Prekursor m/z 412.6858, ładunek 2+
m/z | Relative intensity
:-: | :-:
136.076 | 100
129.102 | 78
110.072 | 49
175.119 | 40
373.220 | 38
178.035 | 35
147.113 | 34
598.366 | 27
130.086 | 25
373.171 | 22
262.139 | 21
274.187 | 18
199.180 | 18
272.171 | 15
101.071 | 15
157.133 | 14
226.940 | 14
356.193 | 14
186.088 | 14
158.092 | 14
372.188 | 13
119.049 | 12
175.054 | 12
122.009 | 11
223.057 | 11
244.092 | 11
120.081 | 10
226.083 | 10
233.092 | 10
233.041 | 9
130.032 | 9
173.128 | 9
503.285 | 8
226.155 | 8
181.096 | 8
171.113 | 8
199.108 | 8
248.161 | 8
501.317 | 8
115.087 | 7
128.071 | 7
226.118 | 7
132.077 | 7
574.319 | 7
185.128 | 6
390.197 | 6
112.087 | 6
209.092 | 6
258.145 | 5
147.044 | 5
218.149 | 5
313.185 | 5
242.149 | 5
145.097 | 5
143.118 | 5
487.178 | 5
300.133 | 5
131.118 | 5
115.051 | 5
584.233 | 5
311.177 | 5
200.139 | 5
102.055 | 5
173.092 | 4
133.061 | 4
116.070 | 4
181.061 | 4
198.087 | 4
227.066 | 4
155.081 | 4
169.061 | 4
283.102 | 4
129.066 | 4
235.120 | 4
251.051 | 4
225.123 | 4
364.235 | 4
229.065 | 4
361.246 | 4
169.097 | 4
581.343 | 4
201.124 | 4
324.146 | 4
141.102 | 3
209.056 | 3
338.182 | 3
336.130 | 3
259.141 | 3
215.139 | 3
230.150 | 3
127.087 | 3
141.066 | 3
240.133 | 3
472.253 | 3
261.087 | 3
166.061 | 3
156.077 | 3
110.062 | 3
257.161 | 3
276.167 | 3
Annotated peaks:
147.113,y1
262.139,y2
390.197,y3
503.285,y4
574.319,y5
338.182,y6(2+)
251.051,b2
129.102,y1-H2O
130.086,y1-NH3
372.188,y3-H2O
373.171,y3-NH3
233.041,b2-H2O
122.009,a1
223.057,a2
101.071,imm(Q)
Call: C(mmts)TALQDK
Assignment confidence: 98%
Elemental formula: C32H57N9O12S2
Monoisotopic mass: 823.3568 Da
Error: +0.3 ppm
Bond coverage: 6 of 6
Species: Homo sapiens
Measured neutral mass: 823.357 Da

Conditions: Organism of origin: Homo sapiens. The study introduces a peroxisome-targeted 3XHA epitope tag (PEROXO-Tag) and an anti-HA immunoprecipitation workflow for rapid isolation of peroxisomes from HEK293T cells, characterised by proteomics. Protein cleavage by trypsin. Note that the instrument was Q Exactive HF-X.